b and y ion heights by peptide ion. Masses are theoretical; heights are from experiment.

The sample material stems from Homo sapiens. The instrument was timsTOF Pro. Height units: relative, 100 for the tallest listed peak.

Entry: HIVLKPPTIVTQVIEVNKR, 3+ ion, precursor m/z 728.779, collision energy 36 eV
251.150 / 88 "b2+"
350.219 / 56 "b3+"
443.779 / 39 "b8++"
463.303 / 26 "b4+"
500.321 / 51 "b9++"
516.325 / 65 "y4+"
543.817 / 64 "y9++"
549.855 / 59 "b10++"
591.398 / 37 "b5+"
645.368 / 58 "y5+"
664.408 / 49 "b12++"
713.943 / 65 "b13++"
758.452 / 96 "y6+"
797.470 / 100 "y14++"
857.520 / 59 "y7+"
861.517 / 53 "y15++"
886.551 / 33 "b8+"
967.594 / 55 "y17++"
985.579 / 48 "y8+"
999.635 / 35 "b9+"
1024.135 / 42 "y18++"
1086.627 / 24 "y9+"
1098.703 / 32 "b10+"
1185.695 / 32 "y10+"
1298.779 / 34 "y11+"

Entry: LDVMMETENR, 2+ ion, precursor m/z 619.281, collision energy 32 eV
328.187 / 35 "b3+"
418.204 / 19 "y3+"
459.227 / 23 "b4+"
519.252 / 40 "y4+"
648.295 / 81 "y5+"
779.335 / 100 "y6+"
910.376 / 52 "y7+"
1009.444 / 26 "y8+"
1124.471 / 35 "y9+"

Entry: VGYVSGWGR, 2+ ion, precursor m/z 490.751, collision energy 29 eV
232.140 / 3 "y2+"
320.160 / 7 "b3+"
418.220 / 4 "y3+"
419.229 / 6 "b4+"
475.241 / 17 "y4+"
562.273 / 100 "y5+"
563.282 / 19 "b6+"
661.342 / 32 "y6+"
806.383 / 3 "b8+"
824.405 / 18 "y7+"
881.426 / 47 "y8+"

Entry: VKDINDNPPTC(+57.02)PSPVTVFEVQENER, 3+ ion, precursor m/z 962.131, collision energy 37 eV
304.162 / 49 "y2+"
418.204 / 20 "y3+"
456.282 / 50 "b4+"
525.746 / 17 "y8++"
547.247 / 49 "y4+"
570.325 / 42 "b5+"
625.804 / 51 "y10++"
627.793 / 57 "b11++"
675.306 / 81 "y5+"
685.352 / 49 "b6+"
719.835 / 5 "b13++"
723.865 / 81 "y12++"
768.362 / 73 "b14++"
774.374 / 81 "y6+"
799.394 / 89 "b7+"
815.907 / 58 "y14++"
817.896 / 41 "b15++"
868.420 / 57 "b16++"
896.447 / 24 "b8+"
903.417 / 32 "y7+"
917.954 / 96 "b17++"
1043.499 / 53 "y18++"
1050.485 / 100 "y8+"
1056.009 / 42 "b19++"
1094.548 / 45 "b10+"
1105.544 / 52 "b20++"
1149.553 / 33 "y9+"
1215.056 / 55 "y21++"
1250.601 / 49 "y10+"
1254.578 / 38 "b11+"
1438.663 / 75 "b13+"
1446.722 / 22 "y12+"

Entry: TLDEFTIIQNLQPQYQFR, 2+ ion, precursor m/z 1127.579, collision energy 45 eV
459.209 / 49 "b4+"
606.277 / 55 "b5+"
613.309 / 53 "y4+"
707.325 / 61 "b6+"
741.368 / 23 "y5+"
820.409 / 48 "b7+"
838.421 / 100 "y6+"
933.493 / 62 "b8+"
966.479 / 37 "y7+"
1079.563 / 46 "y8+"
1193.606 / 61 "y9+"
1288.678 / 45 "b11+"
1416.737 / 52 "b12+"
1434.749 / 78 "y11+"